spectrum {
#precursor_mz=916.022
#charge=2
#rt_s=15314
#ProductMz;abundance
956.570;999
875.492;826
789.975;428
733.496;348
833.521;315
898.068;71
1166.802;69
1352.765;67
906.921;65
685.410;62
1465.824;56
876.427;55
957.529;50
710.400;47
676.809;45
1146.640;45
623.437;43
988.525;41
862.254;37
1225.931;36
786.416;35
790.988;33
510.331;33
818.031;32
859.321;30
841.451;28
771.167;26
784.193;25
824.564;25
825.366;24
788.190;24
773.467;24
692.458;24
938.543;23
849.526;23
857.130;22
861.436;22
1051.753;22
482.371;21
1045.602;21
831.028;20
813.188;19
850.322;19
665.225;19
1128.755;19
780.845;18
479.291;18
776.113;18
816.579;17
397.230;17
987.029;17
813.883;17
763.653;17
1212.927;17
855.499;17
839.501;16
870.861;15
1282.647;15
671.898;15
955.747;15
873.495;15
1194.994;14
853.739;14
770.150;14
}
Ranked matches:
1. [TMT6plex]-GIADVTGIPLGEIISF (0.75)
Interpreted peaks:
y4 479.291
y8 875.492
y10 1045.602
y11 1146.640
b5 685.410
b8 956.570
b12 1352.765
b13 1465.824
b8-18 938.543

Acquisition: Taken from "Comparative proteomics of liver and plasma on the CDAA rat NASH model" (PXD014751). Sample: Rattus norvegicus. Experimental condition: strain: Han Wistar (RjHan:WI); time: 12 weeks on diet; diet: CDAA and CSAA animals mixed in one TMT plex. Proteins were subjected to digestion with trypsin. Instrument: Orbitrap Fusion Lumos, CID.